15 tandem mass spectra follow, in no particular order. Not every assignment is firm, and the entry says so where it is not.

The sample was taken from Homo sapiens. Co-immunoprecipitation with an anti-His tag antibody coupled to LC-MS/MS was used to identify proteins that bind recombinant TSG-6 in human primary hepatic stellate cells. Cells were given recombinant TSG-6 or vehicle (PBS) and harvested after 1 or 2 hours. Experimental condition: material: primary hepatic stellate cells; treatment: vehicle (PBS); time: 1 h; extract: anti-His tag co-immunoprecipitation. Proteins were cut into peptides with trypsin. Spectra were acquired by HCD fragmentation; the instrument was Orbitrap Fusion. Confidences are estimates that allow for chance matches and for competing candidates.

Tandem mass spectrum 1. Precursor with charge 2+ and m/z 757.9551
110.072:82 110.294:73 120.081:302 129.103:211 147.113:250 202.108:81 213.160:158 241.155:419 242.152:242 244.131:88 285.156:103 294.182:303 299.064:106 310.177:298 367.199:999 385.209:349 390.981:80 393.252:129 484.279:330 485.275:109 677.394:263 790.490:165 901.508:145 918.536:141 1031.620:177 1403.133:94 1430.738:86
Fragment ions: 147.113 -> y1; 294.182 -> y2; 393.252 -> y3; 677.394 -> y6; 790.490 -> y7; 918.536 -> y8; 1031.620 -> y9; 241.155 -> b2; 385.209 -> b4; 484.279 -> b5; 129.103 -> y1-H2O; 901.508 -> y8-NH3; 310.177 -> b3-H2O; 367.199 -> b4-H2O; 213.160 -> a2; 242.152 -> int. LQ; 244.131 -> int. SGV; 285.156 -> int. LGN; 120.081 -> Imm-F
Best hit: [+27.9949]-VISGVLQLGNIVFK (80%); alternatively VIS[+27.9949]GVLQLGNIVFK (5%)
Same sequence; the site is what is uncertain.
Species: Homo sapiens

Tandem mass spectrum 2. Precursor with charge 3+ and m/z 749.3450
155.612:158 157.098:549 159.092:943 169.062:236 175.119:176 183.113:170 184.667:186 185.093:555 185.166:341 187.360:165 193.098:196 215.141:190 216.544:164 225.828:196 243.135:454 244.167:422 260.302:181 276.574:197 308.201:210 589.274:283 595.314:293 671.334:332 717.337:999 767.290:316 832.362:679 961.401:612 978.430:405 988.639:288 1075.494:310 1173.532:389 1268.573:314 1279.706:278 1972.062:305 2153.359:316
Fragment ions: 175.119 -> y1; 589.274 -> y5; 717.337 -> y7; 832.362 -> y8; 961.401 -> y9; 1268.573 -> y12; 185.093 -> b2; 978.430 -> b8; 1075.494 -> b9; 157.098 -> a2; 215.141 -> int. LE-CO; 243.135 -> int. LE; 159.092 -> Imm-W
Best hit: SPWSNKYDPPLEDGAMPS[+27.9949]AR (35%); alternatively something else (65%)

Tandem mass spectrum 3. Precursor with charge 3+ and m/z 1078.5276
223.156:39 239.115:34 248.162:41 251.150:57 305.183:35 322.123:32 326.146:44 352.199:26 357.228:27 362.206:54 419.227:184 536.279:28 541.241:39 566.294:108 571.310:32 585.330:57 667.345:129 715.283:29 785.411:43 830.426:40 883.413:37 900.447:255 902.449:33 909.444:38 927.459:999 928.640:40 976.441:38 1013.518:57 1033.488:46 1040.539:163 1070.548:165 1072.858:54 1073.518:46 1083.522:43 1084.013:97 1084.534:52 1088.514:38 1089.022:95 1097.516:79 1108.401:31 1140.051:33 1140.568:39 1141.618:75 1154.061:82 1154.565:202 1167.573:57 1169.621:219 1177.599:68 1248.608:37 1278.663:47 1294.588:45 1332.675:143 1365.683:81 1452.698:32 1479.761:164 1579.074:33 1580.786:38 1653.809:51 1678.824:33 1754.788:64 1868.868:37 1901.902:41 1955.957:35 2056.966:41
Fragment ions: 248.162 -> y2; 305.183 -> y3; 362.206 -> y4; 419.227 -> y5; 566.294 -> y6; 667.345 -> y7; 927.459 -> y9; 1040.539 -> y10; 1167.573 -> y21^2; 357.228 -> b3; 585.330 -> b5; 785.411 -> b7; 900.447 -> b8; 1097.516 -> b19^2; 1154.061 -> b20^2; 909.444 -> y9-H2O; 883.413 -> b8-NH3; 1088.514 -> b19-H2O^2; 1072.858 -> precursor-NH3^3; 1089.022 -> b19-H2O^2 13C; 1154.565 -> b20^2 13C
Best hit: ISRVEAEDVGVYYC[+71.0371]AN[-17.0265]LQELPYTFGGGTK (30%); alternatively ISRVEAEDVGVYYC[+71.0371]ANLQ[-17.0265]ELPYTFGGGTK (5%); alternatively something else (65%)
Same sequence; the site is what is uncertain.

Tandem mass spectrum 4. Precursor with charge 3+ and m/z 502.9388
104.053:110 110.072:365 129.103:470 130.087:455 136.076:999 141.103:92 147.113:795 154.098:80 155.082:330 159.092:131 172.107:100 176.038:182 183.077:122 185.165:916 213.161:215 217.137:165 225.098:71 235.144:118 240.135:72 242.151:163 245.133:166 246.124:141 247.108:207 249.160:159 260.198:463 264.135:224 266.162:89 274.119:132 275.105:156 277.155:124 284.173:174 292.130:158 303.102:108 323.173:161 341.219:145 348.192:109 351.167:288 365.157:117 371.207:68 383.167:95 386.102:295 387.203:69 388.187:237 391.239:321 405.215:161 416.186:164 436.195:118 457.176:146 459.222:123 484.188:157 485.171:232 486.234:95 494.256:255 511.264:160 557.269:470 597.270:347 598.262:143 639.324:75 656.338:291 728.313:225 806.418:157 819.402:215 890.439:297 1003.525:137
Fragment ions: 147.113 -> y1; 284.173 -> y2; 371.207 -> y3; 486.234 -> y4; 557.269 -> y5; 656.338 -> y6; 819.402 -> y7; 890.439 -> y8; 1003.525 -> y9; 213.161 -> b2; 341.219 -> b3; 129.103 -> y1-H2O; 130.087 -> y1-NH3; 266.162 -> y2-H2O; 185.165 -> a2; 225.098 -> int. SH; 242.151 -> int. IQ; 249.160 -> int. YL-CO; 264.135 -> int. QY-CO; 277.155 -> int. YL; 292.130 -> int. QY; 348.192 -> int. YLA; 405.215 -> int. IQY; 110.072 -> Imm-H; 136.076 -> Imm-Y
Best hit: VIQYLAYVAS[+27.9949]SHK (85%); alternatively something else (15%)
Precursor mass error: +4.5 ppm | Cleavages seen: 11 of 12 | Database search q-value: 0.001 | Species: Homo sapiens | Order taken from the database: V1-I2

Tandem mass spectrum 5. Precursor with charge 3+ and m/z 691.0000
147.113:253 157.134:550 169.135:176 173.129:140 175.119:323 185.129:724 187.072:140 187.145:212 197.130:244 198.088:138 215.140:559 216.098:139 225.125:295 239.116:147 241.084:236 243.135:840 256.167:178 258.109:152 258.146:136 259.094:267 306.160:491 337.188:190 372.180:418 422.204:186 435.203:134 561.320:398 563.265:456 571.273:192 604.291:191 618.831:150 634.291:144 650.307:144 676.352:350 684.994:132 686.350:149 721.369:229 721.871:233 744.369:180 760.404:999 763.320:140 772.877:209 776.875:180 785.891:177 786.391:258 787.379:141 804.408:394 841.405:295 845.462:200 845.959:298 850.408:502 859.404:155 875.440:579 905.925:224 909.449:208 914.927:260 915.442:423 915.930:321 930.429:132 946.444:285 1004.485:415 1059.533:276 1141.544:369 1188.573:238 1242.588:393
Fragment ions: 175.119 -> y1; 306.160 -> y2; 435.203 -> y3; 563.265 -> y4; 676.352 -> y5; 804.408 -> y6; 875.440 -> y7; 1004.485 -> y8; 1141.544 -> y9; 571.273 -> y9^2; 1242.588 -> y10; 721.369 -> y12^2; 785.891 -> y13^2; 850.408 -> y14^2; 914.927 -> y15^2; 243.135 -> b2; 372.180 -> b3; 930.429 -> b8; 634.291 -> b11^2; 786.391 -> y6-H2O; 787.379 -> y6-NH3; 776.875 -> y13-H2O^2; 841.405 -> y14-H2O^2; 905.925 -> y15-H2O^2; 225.125 -> b2-H2O; 215.140 -> a2; 684.994 -> precursor-H2O^3; 239.116 -> int. TH; 241.084 -> int. EE-H2O; 258.109 -> int. QE; 259.094 -> int. EE; 721.871 -> y12^2 13C
Best hit: [+27.9949]-TLEEEAKTHEAQIQEMR (85%); alternatively T[+27.9949]LEEEAKTHEAQIQEMR (5%)
Same sequence; the site is what is uncertain.
Precursor mass error: +4.5 ppm | Cleavages seen: 14 of 16 | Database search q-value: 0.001 | Species: Homo sapiens | Order taken from the database: T1-L2, A6-K7

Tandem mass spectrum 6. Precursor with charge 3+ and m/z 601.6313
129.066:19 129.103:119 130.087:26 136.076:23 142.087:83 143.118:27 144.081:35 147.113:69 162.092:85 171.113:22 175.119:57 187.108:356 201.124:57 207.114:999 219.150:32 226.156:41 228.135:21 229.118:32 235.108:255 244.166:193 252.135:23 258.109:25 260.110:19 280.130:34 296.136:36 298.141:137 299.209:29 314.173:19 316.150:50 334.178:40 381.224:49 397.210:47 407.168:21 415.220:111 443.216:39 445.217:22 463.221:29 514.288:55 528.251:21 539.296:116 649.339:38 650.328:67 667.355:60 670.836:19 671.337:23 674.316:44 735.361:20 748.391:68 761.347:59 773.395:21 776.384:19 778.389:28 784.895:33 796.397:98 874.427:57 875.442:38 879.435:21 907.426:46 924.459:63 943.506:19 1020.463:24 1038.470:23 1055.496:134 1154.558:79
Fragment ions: 147.113 -> y1; 244.166 -> y2; 381.224 -> y3; 539.296 -> y5; 667.355 -> y6; 796.397 -> y7; 924.459 -> y8; 1055.496 -> y9; 528.251 -> y9^2; 1154.558 -> y10; 670.836 -> y11^2; 735.361 -> y12^2; 784.895 -> y13^2; 235.108 -> b2; 334.178 -> b3; 463.221 -> b4; 748.391 -> b6; 879.435 -> b7; 129.103 -> y1-H2O; 130.087 -> y1-NH3; 226.156 -> y2-H2O; 649.339 -> y6-H2O; 650.328 -> y6-NH3; 778.389 -> y7-H2O; 907.426 -> y8-NH3; 1038.470 -> y9-NH3; 776.384 -> y13-NH3^2; 207.114 -> a2; 201.124 -> int. VE-CO; 229.118 -> int. VE; 258.109 -> int. QE; 296.136 -> int. GTH; 298.141 -> int. EK[+58.0055]-H2O; 316.150 -> int. EK[+58.0055]; 397.210 -> int. VEK[+58.0055]-H2O; 415.220 -> int. VEK[+58.0055]; 514.288 -> int. VEK[+58.0055]V; 671.337 -> y11^2 13C
Best hit: SFVEK[+58.0055]VMQEQGTHPK (75%); alternatively something else (25%)

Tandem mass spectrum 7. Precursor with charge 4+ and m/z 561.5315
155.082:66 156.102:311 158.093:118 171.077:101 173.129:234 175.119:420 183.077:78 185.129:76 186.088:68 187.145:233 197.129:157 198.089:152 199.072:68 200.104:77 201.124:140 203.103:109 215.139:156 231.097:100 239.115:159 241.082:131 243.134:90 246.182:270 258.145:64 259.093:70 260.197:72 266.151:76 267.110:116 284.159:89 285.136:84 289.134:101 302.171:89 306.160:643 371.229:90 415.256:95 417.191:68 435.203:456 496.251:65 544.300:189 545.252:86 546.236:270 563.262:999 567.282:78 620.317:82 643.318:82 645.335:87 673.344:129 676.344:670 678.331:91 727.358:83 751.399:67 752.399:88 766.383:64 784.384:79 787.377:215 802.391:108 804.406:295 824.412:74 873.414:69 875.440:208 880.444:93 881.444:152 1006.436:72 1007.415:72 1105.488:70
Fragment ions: 175.119 -> y1; 306.160 -> y2; 435.203 -> y3; 563.262 -> y4; 676.344 -> y5; 804.406 -> y6; 875.440 -> y7; 302.171 -> b2; 415.256 -> b3; 544.300 -> b4; 673.344 -> b5; 802.391 -> b6; 620.317 -> b10^2; 784.384 -> b13^2; 158.093 -> y1-NH3; 289.134 -> y2-NH3; 417.191 -> y3-H2O; 545.252 -> y4-H2O; 546.236 -> y4-NH3; 787.377 -> y6-NH3; 284.159 -> b2-H2O; 173.129 -> a1; 187.145 -> int. TL-CO; 197.129 -> int. TL-H2O; 200.104 -> int. AQ; 215.139 -> int. TL; 231.097 -> int. EE-CO; 239.115 -> int. TH; 241.082 -> int. EE-H2O; 243.134 -> int. LE; 259.093 -> int. EE; 267.110 -> int. HE; 496.251 -> int. KTHE
Best hit: K[+72.0211]TLEEEAKTHEAQIQEMR (75%); alternatively something else (25%)

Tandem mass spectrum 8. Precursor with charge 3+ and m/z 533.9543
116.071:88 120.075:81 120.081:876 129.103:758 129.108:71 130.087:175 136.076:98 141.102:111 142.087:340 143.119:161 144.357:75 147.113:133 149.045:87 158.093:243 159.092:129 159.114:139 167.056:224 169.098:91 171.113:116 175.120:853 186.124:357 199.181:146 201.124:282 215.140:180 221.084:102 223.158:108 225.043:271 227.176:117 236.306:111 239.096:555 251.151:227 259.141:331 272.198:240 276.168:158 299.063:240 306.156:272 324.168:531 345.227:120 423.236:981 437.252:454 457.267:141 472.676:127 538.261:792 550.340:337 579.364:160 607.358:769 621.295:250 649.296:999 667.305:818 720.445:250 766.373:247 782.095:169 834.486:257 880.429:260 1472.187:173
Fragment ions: 175.120 -> y1; 276.168 -> y2; 423.236 -> y3; 538.261 -> y4; 667.305 -> y5; 766.373 -> y6; 880.429 -> y7; 324.168 -> b3; 437.252 -> b4; 550.340 -> b5; 607.358 -> b6; 720.445 -> b7; 834.486 -> b8; 158.093 -> y1-NH3; 259.141 -> y2-NH3; 649.296 -> y5-H2O; 169.098 -> b2-H2O; 306.156 -> b3-H2O; 159.114 -> a2; 579.364 -> a6; 143.119 -> int. LG-CO; 171.113 -> int. LG; 199.181 -> int. LL-CO; 223.158 -> int. HL-CO; 227.176 -> int. LL; 251.151 -> int. HL; 120.081 -> Imm-F
Best hit: VSHLLGINVT[+27.9949]DFTR (90%)
Precursor mass error: -0.4 ppm | Cleavages seen: 11 of 13 | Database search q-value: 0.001 | Species: Homo sapiens | Order taken from the database: V1-H3

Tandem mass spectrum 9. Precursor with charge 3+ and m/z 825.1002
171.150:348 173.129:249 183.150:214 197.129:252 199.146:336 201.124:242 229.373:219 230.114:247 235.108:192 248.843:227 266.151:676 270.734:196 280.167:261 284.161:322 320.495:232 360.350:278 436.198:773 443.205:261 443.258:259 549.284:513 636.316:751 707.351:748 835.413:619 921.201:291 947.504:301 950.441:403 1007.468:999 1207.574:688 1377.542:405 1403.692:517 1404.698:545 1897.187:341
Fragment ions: 436.198 -> y3; 549.284 -> y4; 636.316 -> y5; 707.351 -> y6; 835.413 -> y7; 950.441 -> y8; 1007.468 -> y9; 1207.574 -> y11; 1403.692 -> y13; 199.146 -> b2; 171.150 -> a2; 173.129 -> int. LS-CO; 197.129 -> int. PV; 201.124 -> int. LS; 230.114 -> int. TQ; 266.151 -> int. PVS-H2O; 284.161 -> int. PVS; 1404.698 -> y13 13C
Best hit: VVMTQTPLSLPVSLGDQASISC[+71.0371]R (90%)
Precursor mass error: +2.9 ppm | Cleavages seen: 10 of 22 | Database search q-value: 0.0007 | Order taken from the database: M3-L10, P11-V12, S13-L14, S21-R23

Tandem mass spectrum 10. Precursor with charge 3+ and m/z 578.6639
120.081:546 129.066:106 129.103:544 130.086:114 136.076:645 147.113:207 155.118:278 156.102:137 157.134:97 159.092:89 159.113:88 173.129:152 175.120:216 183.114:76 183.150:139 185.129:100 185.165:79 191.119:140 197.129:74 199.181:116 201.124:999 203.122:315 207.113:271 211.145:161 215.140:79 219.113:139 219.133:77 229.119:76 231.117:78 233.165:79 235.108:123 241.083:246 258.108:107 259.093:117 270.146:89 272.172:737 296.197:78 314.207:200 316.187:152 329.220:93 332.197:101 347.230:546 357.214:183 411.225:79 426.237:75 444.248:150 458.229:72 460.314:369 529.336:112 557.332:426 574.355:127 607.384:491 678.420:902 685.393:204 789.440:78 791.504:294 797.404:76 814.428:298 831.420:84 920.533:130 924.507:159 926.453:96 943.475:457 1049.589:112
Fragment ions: 147.113 -> y1; 347.230 -> y2; 460.314 -> y3; 607.384 -> y4; 678.420 -> y5; 791.504 -> y6; 1049.589 -> y8; 357.214 -> b3; 444.248 -> b4; 557.332 -> b5; 685.393 -> b6; 814.428 -> b7; 943.475 -> b8; 129.103 -> y1-H2O; 130.086 -> y1-NH3; 211.145 -> b2-NH3; 426.237 -> b4-H2O; 797.404 -> b7-NH3; 926.453 -> b8-NH3; 329.220 -> a3; 529.336 -> a5; 157.134 -> int. IA-CO; 173.129 -> int. SL-CO; 183.114 -> int. SL-H2O; 185.129 -> int. IA; 191.119 -> int. AF-CO; 201.124 -> int. SL; 219.113 -> int. AF; 229.119 -> int. VE; 241.083 -> int. EE-H2O; 258.108 -> int. QE; 259.093 -> int. EE; 314.207 -> int. LK[+72.0211]; 332.197 -> int. IAF; 458.229 -> int. ESLQ; 120.081 -> Imm-F
Best hit: KVESLQEEIAFLK[+72.0211]K (75%); alternatively something else (25%)

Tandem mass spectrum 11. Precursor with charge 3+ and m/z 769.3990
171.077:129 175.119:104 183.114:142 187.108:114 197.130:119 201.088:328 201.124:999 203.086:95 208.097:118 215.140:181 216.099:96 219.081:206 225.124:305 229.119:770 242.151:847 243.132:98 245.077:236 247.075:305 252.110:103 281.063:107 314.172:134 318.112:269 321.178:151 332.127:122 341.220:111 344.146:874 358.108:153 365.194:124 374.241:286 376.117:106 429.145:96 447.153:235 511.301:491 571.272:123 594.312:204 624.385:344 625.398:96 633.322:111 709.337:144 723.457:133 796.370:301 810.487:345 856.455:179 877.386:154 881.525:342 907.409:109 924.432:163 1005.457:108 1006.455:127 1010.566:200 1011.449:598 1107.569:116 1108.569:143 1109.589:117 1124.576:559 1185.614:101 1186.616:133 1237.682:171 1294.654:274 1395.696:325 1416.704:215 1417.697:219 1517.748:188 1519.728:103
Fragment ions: 321.178 -> y3; 594.312 -> y5; 709.337 -> y6; 796.370 -> y7; 924.432 -> y8; 1294.654 -> y12; 1395.696 -> y13; 242.151 -> b2; 341.220 -> b3; 907.409 -> y8-NH3; 225.124 -> b2-NH3
Best hit: LQVELDNVTGLLSQSDSK[+58.0055]SSK (70%); alternatively something else (30%)

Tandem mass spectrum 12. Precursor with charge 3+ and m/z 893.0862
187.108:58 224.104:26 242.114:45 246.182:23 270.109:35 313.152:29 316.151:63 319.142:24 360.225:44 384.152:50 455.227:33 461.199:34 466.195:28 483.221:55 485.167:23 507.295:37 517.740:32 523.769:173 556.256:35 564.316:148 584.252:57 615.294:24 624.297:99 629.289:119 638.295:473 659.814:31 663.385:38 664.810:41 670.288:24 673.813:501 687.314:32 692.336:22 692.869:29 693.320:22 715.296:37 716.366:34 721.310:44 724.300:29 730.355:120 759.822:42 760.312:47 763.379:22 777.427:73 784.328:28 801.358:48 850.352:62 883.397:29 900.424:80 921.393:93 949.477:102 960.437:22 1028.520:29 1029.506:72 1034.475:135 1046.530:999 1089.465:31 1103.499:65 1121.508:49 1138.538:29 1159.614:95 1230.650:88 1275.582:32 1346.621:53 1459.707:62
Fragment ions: nothing assigned
Best hit: not identified

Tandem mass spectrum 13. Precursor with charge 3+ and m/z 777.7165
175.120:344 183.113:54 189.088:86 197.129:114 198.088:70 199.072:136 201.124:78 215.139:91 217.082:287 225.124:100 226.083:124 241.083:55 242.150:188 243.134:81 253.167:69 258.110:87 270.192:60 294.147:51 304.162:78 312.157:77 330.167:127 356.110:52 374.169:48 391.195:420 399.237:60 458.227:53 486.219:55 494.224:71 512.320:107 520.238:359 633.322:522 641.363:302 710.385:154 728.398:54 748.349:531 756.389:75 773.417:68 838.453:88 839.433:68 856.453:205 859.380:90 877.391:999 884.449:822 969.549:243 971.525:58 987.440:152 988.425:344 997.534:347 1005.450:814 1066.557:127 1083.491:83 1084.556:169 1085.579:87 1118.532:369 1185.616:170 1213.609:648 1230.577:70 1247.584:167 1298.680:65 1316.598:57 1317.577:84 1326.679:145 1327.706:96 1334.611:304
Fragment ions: 175.120 -> y1; 304.162 -> y2; 391.195 -> y3; 520.238 -> y4; 633.322 -> y5; 748.349 -> y6; 877.391 -> y7; 1005.450 -> y8; 1118.532 -> y9; 1247.584 -> y10; 1334.611 -> y11; 270.192 -> b2; 399.237 -> b3; 512.320 -> b4; 641.363 -> b5; 756.389 -> b6; 884.449 -> b7; 997.534 -> b8; 1213.609 -> b10; 374.169 -> y3-NH3; 859.380 -> y7-H2O; 987.440 -> y8-H2O; 988.425 -> y8-NH3; 494.224 -> y8-H2O^2; 1316.598 -> y11-H2O; 1317.577 -> y11-NH3; 253.167 -> b2-NH3; 1066.557 -> b9-H2O; 728.398 -> a6; 856.453 -> a7; 1185.616 -> a10; 183.113 -> int. IS-H2O; 189.088 -> int. SE-CO; 199.072 -> int. SE-H2O; 201.124 -> int. IS; 215.139 -> int. EL-CO; 217.082 -> int. SE; 225.124 -> int. EL-H2O; 242.150 -> int. QI; 243.134 -> int. EL; 258.110 -> int. QE; 312.157 -> int. ISE-H2O; 330.167 -> int. ISE; 458.227 -> int. QISE; 486.219 -> int. LES[+27.9949]Q
Best hit: IRELES[+27.9949]QISELQEDLESER (50%); alternatively something else (50%)

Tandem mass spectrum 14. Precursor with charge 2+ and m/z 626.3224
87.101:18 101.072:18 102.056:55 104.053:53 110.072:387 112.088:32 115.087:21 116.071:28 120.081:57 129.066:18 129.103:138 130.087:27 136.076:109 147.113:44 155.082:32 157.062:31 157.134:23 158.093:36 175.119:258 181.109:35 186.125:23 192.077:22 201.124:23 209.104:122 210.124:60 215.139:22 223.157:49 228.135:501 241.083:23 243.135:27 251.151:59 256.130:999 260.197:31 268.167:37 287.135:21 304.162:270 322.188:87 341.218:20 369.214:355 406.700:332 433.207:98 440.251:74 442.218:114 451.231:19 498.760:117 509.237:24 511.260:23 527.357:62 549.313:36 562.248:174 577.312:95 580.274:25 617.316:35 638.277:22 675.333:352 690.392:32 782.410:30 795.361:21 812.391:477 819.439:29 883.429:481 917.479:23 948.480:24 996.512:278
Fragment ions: 175.119 -> y1; 304.162 -> y2; 433.207 -> y3; 562.248 -> y4; 675.333 -> y5; 812.391 -> y6; 406.700 -> y6^2; 883.429 -> y7; 442.218 -> y7^2; 996.512 -> y8; 498.760 -> y8^2; 157.062 -> b2; 256.130 -> b3; 369.214 -> b4; 440.251 -> b5; 577.312 -> b6; 690.392 -> b7; 819.439 -> b8; 948.480 -> b9; 158.093 -> y1-NH3; 287.135 -> y2-NH3; 795.361 -> y6-NH3; 129.066 -> a2; 228.135 -> a3; 341.218 -> a4; 549.313 -> a6; 617.316 -> precursor-H2O^2; 181.109 -> int. AH-CO; 209.104 -> int. AH; 215.139 -> int. LE-CO; 223.157 -> int. HL-CO; 243.135 -> int. LE; 251.151 -> int. HL; 322.188 -> int. LAH; 451.231 -> int. AHLE; 509.237 -> int. HLEE; 102.056 -> Imm-E; 110.072 -> Imm-H; 112.088 -> Imm-R-NH3
Best hit: [+27.9949]-AGVLAHLEEER (90%)
Precursor mass error: +3.8 ppm | Cleavages seen: 9 of 10 | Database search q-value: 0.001 | Order taken from the database: A1-G2

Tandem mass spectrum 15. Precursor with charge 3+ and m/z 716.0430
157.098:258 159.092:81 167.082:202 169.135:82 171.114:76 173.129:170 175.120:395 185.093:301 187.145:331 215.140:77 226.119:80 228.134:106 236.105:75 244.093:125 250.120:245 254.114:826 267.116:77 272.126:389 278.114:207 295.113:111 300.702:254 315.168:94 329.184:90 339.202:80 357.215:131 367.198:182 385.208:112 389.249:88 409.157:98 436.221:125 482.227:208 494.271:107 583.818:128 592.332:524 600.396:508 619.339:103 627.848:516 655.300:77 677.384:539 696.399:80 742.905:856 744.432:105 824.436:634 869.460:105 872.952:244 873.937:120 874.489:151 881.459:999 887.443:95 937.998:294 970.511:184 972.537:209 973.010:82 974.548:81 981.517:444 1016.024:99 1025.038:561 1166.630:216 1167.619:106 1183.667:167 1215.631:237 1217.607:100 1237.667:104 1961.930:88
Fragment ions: 175.120 -> y1; 600.396 -> y5; 300.702 -> y5^2; 494.271 -> y9^2; 1183.667 -> y11; 592.332 -> y11^2; 627.848 -> y12^2; 677.384 -> y13^2; 742.905 -> y14^2; 824.436 -> y15^2; 881.459 -> y16^2; 937.998 -> y17^2; 981.517 -> y18^2; 1025.038 -> y19^2; 185.093 -> b2; 272.126 -> b3; 385.208 -> b4; 869.460 -> y8-NH3; 970.511 -> y9-NH3; 1166.630 -> y11-NH3; 583.818 -> y11-NH3^2; 1237.667 -> y12-NH3; 619.339 -> y12-NH3^2; 872.952 -> y16-NH3^2; 973.010 -> y18-NH3^2; 1016.024 -> y19-H2O^2; 167.082 -> b2-H2O; 254.114 -> b3-H2O; 367.198 -> b4-H2O; 482.227 -> b5-NH3; 157.098 -> a2; 357.215 -> a4; 171.114 -> int. VA; 228.134 -> int. IN; 250.120 -> int. NY-CO; 267.116 -> int. YM-CO; 278.114 -> int. NY; 295.113 -> int. YM; 315.168 -> int. SIN; 409.157 -> int. NYM
Best hit: PSSINYMVAPVTGNDVGIRR (99%)
Precursor mass error: +3.3 ppm | Cleavages seen: 12 of 19 | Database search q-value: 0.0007 | Species: Homo sapiens | Order taken from the database: P10-V11, T12-D15, V16-R19